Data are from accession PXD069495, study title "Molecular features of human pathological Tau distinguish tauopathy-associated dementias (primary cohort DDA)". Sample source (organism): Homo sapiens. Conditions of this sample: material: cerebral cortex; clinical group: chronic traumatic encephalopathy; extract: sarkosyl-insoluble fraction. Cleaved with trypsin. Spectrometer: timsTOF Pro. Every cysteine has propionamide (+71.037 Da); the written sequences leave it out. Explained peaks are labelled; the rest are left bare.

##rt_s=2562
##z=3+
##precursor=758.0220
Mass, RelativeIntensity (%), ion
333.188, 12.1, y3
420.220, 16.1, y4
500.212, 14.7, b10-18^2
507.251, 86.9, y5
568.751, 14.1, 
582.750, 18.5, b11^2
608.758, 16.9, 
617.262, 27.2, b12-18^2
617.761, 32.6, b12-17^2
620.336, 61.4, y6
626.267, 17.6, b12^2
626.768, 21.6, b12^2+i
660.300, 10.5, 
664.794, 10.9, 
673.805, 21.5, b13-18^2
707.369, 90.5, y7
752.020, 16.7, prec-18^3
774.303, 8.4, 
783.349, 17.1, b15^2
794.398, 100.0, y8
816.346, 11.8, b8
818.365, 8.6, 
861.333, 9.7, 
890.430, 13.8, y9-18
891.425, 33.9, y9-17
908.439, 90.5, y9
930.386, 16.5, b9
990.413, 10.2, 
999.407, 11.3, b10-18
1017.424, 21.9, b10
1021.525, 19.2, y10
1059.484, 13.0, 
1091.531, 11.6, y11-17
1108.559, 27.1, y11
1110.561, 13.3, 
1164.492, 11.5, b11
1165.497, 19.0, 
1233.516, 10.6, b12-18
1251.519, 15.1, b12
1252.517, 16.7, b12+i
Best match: GVSGDRDENSFSLNSSISSSAR, probability 99%
PTMs: none
Chemical formula: C90H146N30O39
Precursor mass error: +3.4 ppm
Bond coverage: 12 of 21
Organism: Homo sapiens
Observed mass: 2271.044 Da
Order taken from the database: G1-E8, S20-R22